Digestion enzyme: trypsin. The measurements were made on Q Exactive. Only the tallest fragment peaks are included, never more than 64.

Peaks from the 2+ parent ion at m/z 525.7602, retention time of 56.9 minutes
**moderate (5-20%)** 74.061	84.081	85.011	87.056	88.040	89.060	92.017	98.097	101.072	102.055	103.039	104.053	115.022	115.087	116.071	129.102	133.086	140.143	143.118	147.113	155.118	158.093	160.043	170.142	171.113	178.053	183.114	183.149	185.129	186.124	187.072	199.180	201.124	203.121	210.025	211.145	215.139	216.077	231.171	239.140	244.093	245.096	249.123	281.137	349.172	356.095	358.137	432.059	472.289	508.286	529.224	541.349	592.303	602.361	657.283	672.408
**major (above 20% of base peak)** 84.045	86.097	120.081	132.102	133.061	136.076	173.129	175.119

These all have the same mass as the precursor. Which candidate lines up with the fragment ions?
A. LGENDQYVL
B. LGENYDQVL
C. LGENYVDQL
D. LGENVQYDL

LGENDQYVL, option A. Matched ions (b and y): 5 for A, 3 for B, 2 for C and 2 for D.

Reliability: probable
What each peak is: y1 at 132.102, y2 at 231.171, b2 at 171.113, b5 at 529.224, b6 at 657.283, a2 at 143.118, NDQ internal at 358.137, imm(E-H2O) at 84.045, imm(L/I) at 86.097, imm(N) at 87.056, imm(D) at 88.040, imm(Q) at 101.072, imm(E) at 102.055, imm(Y) at 136.076